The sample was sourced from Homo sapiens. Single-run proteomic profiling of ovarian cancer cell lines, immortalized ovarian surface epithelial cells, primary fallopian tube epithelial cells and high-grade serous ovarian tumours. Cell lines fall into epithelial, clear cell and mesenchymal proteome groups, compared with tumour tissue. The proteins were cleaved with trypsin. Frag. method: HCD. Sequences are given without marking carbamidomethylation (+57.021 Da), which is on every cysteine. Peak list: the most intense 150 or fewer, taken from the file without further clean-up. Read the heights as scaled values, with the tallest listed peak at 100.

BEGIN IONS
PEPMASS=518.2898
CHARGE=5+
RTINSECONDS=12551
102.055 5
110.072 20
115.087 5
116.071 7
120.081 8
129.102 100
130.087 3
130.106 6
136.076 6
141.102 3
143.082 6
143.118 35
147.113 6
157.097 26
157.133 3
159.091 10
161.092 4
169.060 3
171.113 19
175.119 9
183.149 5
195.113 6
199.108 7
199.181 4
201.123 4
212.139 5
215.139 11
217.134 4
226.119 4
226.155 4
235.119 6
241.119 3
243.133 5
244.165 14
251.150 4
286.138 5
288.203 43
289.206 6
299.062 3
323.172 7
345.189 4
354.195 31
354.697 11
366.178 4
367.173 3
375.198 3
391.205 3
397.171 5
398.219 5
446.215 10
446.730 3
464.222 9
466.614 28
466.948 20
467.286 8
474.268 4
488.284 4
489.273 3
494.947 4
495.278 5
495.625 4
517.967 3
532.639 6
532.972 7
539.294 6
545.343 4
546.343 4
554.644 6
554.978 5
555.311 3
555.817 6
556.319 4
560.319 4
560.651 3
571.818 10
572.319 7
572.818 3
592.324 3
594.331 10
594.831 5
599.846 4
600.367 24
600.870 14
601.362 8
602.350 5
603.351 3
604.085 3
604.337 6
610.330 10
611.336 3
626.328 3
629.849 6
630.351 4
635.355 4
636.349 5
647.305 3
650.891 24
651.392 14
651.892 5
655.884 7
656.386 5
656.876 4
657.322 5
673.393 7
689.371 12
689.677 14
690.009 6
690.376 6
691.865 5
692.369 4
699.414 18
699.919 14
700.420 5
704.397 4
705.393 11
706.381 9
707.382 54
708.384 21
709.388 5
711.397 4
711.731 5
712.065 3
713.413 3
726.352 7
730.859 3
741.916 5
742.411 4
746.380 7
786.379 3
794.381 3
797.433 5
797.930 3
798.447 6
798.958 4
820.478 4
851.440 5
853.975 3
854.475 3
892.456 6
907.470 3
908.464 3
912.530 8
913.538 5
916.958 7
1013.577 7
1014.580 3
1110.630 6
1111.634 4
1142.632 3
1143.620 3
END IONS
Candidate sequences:
- [+43.0058]-IEGLDIHFIHVKPPQLPAGHTPK (99%)
Molecular formula: C120H187N33O31
Calculated monoisotopic mass: 2586.4071 Da
Precursor mass error: +2.1 ppm
Share of listed intensity explained: 36%
Source protein: Epoxide hydrolase 1 (EPHX1, P07099)
Protein positions: 120-142
Taxon: Homo sapiens
Neutral mass: 2586.413 Da
Stretches of unproven order: G3-L4, D5-I6, H7-K12, P13-L16, G19-T21
Peak assignments: 129.102 is a1, 707.382 is y7, 354.195 is y7 2+, 157.097 is b1, 708.384 is y7 M+1, 110.072 is imm H, 244.165 is y2, 689.371 is y7-H2O, 354.697 is y7 2+ M+1, 571.818 is y11 2+, 610.330 is y6, 464.222 is int PAGHT, 120.081 is imm F, 572.319 is y11 2+ M+1, 323.172 is int PPQ, 690.376 is y7-H2O M+1, 539.294 is y5, 130.106 is a1 M+1, 147.113 is y1, 286.138 is b2, 102.055 is imm E, 709.388 is y7 M+2, 398.219 is int IHF, 711.731 is y19 3+ M+1, 711.397 is y19 3+, 226.119 is int PAG, 345.189 is y7-H2O 2+, 226.155 is y2-H2O, 635.355 is y17 3+, 366.178 is int DIH, 367.173 is int AGHT, 130.087 is y1-NH3, 1142.632 is y11, 611.336 is y6 M+1, 592.324 is y6-H2O, 572.818 is y11 2+ M+2, 712.065 is y19 3+ M+2